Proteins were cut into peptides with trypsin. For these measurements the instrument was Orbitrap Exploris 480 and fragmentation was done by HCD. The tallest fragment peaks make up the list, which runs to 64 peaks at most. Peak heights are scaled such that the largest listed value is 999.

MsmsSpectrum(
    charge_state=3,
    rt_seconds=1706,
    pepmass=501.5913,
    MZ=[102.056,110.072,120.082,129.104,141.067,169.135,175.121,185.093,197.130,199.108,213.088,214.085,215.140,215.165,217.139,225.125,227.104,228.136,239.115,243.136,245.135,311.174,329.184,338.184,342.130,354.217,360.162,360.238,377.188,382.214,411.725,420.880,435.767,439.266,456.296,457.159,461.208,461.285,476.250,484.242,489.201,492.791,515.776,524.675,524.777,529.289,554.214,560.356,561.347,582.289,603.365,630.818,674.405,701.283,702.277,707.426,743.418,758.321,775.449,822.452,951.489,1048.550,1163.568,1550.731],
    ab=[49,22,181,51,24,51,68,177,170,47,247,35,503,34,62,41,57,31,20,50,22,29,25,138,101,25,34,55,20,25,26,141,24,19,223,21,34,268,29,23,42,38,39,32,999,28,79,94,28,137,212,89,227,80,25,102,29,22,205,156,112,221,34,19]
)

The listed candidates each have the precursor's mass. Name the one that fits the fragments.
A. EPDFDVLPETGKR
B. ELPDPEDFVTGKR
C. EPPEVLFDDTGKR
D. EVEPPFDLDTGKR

B, namely ELPDPEDFVTGKR. The counts of b and y ions that match are 6 for A, 16 for B, 6 for C and 7 for D.

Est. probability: 0.99
Assigned peaks: a1+ (102.056); immonium F (120.082); y1+ (175.121); int. PD-CO (185.093); int. PE-CO (199.108); int. PD (213.088); a2+ (215.140); b2-H2O+ (225.125); int. PE (227.104); b2+ (243.136); int. DPE (342.130); y6++ (354.217); y3+ (360.238); y7++ (411.725); y11+++ (420.880); int. DPED (457.159); y4+ (461.285); y8++ (476.250); int. PEDF (489.201); y9-H2O++ (515.776); y9++ (524.777); int. PDPED (554.214); y5+ (560.356); y10++ (582.289); y11++ (630.818); int. PDPEDF (701.283); y6+ (707.426); y7+ (822.452); y8+ (951.489); y9+ (1048.550); y10+ (1163.568)
Likely also present: GGLTAFPALR, 2+, precursor 501.79. Ions: b3+ (228.136); b4+ (329.184); y4+ (456.296); y5+ (603.365); y6+ (674.405); y7+ (775.449)